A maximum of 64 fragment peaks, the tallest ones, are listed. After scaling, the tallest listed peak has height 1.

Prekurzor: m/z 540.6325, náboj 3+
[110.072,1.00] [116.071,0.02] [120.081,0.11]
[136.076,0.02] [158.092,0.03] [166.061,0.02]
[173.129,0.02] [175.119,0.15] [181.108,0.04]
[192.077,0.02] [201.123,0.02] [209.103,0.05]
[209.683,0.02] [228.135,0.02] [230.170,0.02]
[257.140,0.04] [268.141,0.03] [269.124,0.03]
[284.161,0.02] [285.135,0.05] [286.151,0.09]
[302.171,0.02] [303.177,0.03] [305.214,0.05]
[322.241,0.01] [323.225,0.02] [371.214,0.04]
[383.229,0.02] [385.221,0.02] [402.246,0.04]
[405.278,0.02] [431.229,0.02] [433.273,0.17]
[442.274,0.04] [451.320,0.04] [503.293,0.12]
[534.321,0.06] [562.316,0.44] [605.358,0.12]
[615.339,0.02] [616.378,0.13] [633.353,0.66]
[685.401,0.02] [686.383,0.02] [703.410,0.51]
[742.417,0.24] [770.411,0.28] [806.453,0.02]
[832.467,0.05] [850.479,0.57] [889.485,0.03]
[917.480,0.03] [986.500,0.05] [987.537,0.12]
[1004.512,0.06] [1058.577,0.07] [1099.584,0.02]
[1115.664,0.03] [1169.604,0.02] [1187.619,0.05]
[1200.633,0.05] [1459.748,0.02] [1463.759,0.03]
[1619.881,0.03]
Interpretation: [TMTpro]-QEAHFSLTVQR (confident)
Mods: a TMTpro tag on the N-terminus
Elemental formula: C65[13C]7H115N19[15N]2O21
Intensity explained: 93%
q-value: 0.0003
From protein: Titin (TTN, A0A9F5I8Y1)
Position in protein: 31934-31944
Protein's organism: Python bivittatus
Interpreted peaks: 175.119 (y1), 303.177 (y2), 402.246 (y3), 503.293 (y4), 616.378 (y5), 703.410 (y6), 850.479 (y7), 987.537 (y8), 1058.577 (y9), 1187.619 (y10), 433.273 (b1), 562.316 (b2), 633.353 (b3), 770.411 (b4), 917.480 (b5), 1004.512 (b6), 158.092 (y1-NH3), 286.151 (y2-NH3), 385.221 (y3-NH3), 685.401 (y6-H2O), 686.383 (y6-NH3), 832.467 (y7-H2O), 1169.604 (y10-H2O), 615.339 (b3-H2O), 986.500 (b6-H2O), 1099.584 (b7-H2O), 1200.633 (b8-H2O), 405.278 (a1), 534.321 (a2), 605.358 (a3), 742.417 (a4), 889.485 (a5), 1619.881 (precursor), 173.129 (internal SL-CO), 181.108 (internal AH-CO), 201.123 (internal SL), 209.103 (internal AH), 228.135 (internal VQ), 257.140 (internal HF-CO), 284.161 (internal SLT-H2O), 285.135 (internal HF), 302.171 (internal SLT), 110.072 (imm H), 120.081 (imm F), 305.214 (tag ion)

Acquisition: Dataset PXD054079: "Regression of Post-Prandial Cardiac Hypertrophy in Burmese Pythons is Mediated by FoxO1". Taxon: Python bivittatus. Experimental condition: material: heart ventricle tissue; mixed: pooled feeding timepoints (TMT multiplex). Cleavage enzyme: trypsin. For these measurements the instrument was Q Exactive HF-X. Peaks come from MaxQuant's processed lists, in which most multiply charged fragments are given as 1+.